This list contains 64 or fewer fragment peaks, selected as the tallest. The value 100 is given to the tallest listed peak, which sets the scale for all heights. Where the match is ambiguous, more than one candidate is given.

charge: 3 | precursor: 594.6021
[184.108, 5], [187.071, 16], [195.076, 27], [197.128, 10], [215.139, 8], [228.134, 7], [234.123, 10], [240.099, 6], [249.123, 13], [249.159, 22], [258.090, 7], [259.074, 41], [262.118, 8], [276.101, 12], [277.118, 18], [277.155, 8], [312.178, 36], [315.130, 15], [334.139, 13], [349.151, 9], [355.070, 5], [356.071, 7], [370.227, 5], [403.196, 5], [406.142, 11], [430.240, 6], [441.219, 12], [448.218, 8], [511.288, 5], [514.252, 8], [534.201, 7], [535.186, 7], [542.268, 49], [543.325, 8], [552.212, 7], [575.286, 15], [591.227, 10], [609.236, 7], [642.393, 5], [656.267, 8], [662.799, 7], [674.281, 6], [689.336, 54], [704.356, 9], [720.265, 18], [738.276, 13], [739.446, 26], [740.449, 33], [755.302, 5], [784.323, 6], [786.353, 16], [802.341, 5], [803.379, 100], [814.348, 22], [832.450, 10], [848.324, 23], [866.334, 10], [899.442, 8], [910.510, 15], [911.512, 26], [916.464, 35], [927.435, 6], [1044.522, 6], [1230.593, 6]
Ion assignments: y2 +HR = 312.18, y3 +E = 441.22, y4 +T = 542.27, y5 +F = 689.34, y6 +N = 803.38, y7 +I = 916.46, y8 +Q = 1044.52, y10 +GE = 1230.59, b2 +QM(+15.99) = 276.10, b4 +FE = 552.21, b5 +G = 609.24, b6 +E = 738.28, b7 +Q = 866.33, y6-NH3 = 786.35, y7-NH3 = 899.44, y8-NH3++ = 514.25, b2-H2O = 258.09, b2-NH3 = 259.07, b3-NH3 = 406.14, b4-H2O = 534.20, b4-NH3 = 535.19, b5-H2O = 591.23, b6-CH4SO = 674.28, b6-H2O = 720.27, b7-CH4SO = 802.34, b7-H2O = 848.32, EG internal = 187.07, IN internal = 228.13, NF-CO internal = 234.12, FT internal = 249.12, NF internal = 262.12, FE internal = 277.12, GEQ internal = 315.13, FEG internal = 334.14
Suggested sequence: QM(+15.99)FEGEQINFTEHR
Conf.: 99%
Not ruled out: none
Modifications: oxidation on M2 | Formula: C76H112N22O26S | Theoretical neutral mass: 1780.7839 Da | Precursor error: +0.3 ppm | Explained intensity: 65% | Protein's organism: Chlorobaculum tepidum | Precursor neutral mass: 1780.784 Da
Further peaks fit a co-eluting peptide: LYGNPVIASPR/2 at m/z 593.83, with b2 = 277.16, y4 = 430.24, b4 = 448.22, y5 = 543.33, y6 = 642.39, y7 = 739.45, y9 = 910.51

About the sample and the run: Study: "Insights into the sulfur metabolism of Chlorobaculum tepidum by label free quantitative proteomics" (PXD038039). In terms of species, the sample is from Chlorobaculum tepidum TLS. Experimental condition: material: whole cell lysate; time: 40 hours post incubation. The peptides result from digestion with trypsin. Fragmentation type: HCD.